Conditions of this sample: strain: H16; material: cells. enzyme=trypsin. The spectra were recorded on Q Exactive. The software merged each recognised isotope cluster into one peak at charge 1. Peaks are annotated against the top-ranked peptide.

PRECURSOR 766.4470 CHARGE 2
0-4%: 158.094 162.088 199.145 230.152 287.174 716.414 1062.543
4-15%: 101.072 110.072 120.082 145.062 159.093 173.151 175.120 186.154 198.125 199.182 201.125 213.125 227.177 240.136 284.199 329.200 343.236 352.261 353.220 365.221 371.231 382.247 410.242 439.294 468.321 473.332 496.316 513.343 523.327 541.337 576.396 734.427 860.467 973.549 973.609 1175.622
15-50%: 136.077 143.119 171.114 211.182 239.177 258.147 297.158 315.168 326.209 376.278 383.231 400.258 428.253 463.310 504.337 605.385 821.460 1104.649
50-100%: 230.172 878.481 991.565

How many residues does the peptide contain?
It has 13 residues.

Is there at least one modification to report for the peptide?
Yes, it has a TMT 6/10/11-plex tag on K13.

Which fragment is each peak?
376.278 is y1; 504.337 is y2; 605.385 is y3; 734.427 is y4; 821.460 is y5; 878.481 is y6; 991.565 is y7; 1104.649 is y8; 171.114 is b2; 258.147 is b3; 315.168 is b4; 428.253 is b5; 541.337 is b6; 716.414 is y4-H2O; 860.467 is y6-H2O; 973.549 is y7-H2O; 240.136 is b3-H2O; 297.158 is b4-H2O; 410.242 is b5-H2O; 523.327 is b6-H2O; 143.119 is a2; 230.152 is a3; 287.174 is a4; 400.258 is a5; 513.343 is a6; 145.062 is int(SG); 199.182 is int(LL-CO); 201.125 is int(LS); 227.177 is int(LL); 284.199 is int(GLL); 371.231 is int(LSGL); 101.072 is imm(Q); 230.172 is intact tag

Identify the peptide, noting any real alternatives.
1) GLSGLLLGSETQK[+229.1629]	near certain